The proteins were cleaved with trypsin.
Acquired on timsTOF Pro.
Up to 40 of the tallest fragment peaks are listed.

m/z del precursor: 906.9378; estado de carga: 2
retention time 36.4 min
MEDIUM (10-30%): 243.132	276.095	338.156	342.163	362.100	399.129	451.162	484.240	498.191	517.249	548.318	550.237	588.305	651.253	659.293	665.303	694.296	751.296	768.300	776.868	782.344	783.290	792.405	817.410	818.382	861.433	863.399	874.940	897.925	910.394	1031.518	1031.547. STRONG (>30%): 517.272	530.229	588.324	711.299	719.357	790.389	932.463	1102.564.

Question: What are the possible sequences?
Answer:
1. IEM[Oxidation]GTYAVAAAMAGGEVR, near certain, 99%

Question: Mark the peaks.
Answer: 243.132 [b2], 484.240 [b5-CH4SO], 517.272 [y5], 530.229 [b5-H2O], 588.305 [y6], 711.299 [b6], 719.357 [y7], 776.868 [y16-H2O²⁺], 782.344 [b7], 790.389 [y8], 817.410 [b8-CH4SO], 861.433 [y9], 863.399 [b8-H2O], 874.940 [precursor-CH4SO²⁺], 897.925 [precursor-H2O²⁺], 932.463 [y10], 1031.518 [y11], 1102.564 [y12]